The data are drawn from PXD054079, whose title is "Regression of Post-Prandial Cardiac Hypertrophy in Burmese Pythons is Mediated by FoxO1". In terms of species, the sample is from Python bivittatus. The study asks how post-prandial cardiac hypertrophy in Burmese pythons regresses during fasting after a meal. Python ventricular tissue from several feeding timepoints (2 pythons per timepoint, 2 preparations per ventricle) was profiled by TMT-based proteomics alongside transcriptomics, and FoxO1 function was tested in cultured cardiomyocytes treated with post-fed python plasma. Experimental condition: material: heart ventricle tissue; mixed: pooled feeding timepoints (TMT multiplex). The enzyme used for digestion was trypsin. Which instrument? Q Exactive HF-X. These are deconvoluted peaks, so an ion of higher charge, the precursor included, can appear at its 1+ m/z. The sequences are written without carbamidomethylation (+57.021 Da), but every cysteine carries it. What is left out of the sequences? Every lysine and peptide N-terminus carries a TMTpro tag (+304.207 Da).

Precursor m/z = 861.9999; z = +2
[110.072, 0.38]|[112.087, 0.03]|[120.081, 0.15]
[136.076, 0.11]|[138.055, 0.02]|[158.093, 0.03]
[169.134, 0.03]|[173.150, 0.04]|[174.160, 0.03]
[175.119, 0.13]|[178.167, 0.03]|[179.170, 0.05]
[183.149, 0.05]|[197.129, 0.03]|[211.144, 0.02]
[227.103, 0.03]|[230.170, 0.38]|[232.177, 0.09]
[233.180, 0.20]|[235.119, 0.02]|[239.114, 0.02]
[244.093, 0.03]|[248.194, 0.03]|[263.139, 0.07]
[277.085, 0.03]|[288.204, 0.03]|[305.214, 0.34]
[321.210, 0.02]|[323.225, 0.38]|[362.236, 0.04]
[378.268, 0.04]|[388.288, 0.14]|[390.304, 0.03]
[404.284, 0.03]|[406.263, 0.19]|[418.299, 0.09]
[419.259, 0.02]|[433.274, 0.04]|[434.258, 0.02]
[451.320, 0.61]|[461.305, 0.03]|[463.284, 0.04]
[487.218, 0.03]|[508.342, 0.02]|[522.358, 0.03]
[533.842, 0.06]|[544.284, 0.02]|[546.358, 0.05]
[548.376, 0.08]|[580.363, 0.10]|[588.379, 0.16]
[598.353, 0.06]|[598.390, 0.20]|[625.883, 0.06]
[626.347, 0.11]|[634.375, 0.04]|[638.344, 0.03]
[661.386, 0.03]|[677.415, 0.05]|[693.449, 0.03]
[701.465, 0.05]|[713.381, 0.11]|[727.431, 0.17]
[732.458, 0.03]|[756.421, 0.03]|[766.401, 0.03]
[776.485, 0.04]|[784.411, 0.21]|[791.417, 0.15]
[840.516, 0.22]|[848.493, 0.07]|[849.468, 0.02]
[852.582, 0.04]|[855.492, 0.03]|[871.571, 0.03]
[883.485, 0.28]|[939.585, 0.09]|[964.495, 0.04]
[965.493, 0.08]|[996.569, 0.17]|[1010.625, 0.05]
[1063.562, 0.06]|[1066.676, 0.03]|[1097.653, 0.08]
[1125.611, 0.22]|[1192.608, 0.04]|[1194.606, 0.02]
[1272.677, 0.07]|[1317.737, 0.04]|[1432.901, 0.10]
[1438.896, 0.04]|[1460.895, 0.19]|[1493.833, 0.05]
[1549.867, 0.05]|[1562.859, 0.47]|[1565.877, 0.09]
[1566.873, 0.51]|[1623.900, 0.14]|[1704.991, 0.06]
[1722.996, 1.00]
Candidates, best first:
1) TGYSAVLEFK (prob. 99%)
Mods: only the fixed ones | Chemical formula: C68[13C]14H129N13[15N]4O22 | Calculated monoisotopic mass: 1721.9849 Da | Mass error: +0.2 ppm | Share of listed intensity explained: 44% | Backbone bonds with an ion: 9 of 9 | Protein: Oxysterol-binding protein (OSBPL8, A0A9F5J2T1) | Position in protein: 580-589 | Species: Python bivittatus | Observed mass: 1721.985 Da | Residues the ladder does not order: none
Peak identities: 120.081 is immonium F, 136.076 is immonium Y, 305.214 is intact tag, 378.268 is a1, 406.263 is b1, 451.320 is y1, 463.284 is b2, 598.353 is a3, 598.390 is y2, 626.347 is b3, 713.381 is b4, 727.431 is y3, 756.421 is a5, 766.401 is b5-H2O, 784.411 is b5, 840.516 is y4, 855.492 is a6, 883.485 is b6, 939.585 is y5, 996.569 is b7, 1010.625 is y6, 1097.653 is y7, 1125.611 is b8, 1272.677 is b9, 1317.737 is y9, 1722.996 is precursor